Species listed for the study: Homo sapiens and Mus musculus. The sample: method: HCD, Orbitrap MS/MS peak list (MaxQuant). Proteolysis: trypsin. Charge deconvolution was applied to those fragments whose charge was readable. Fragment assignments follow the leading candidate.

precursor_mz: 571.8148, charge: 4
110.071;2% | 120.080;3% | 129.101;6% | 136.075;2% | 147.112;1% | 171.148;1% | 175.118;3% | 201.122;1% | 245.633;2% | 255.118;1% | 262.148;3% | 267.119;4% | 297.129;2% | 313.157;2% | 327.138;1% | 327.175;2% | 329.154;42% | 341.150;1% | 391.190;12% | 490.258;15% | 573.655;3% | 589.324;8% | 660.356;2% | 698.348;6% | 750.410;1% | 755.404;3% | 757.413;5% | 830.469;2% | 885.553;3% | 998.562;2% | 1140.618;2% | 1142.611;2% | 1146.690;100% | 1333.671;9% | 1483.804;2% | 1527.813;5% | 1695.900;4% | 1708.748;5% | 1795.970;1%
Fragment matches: immonium Y 136.075; y1+ 175.118; y4++ 245.633; y3+ 391.190; y4+ 490.258; y5+ 589.324; y6+ 660.356; b5+ 698.348; b12-H2O++ 755.404; y7+ 757.413; parent++ 1142.611; b12+ 1527.813; b14+ 1695.900
Sequence: LC[Carbamidomethyl]K[Crotonyl]EVPNYKLITPAVVSER 0.35; none of these 0.65
Measured neutral mass: 2283.230 Da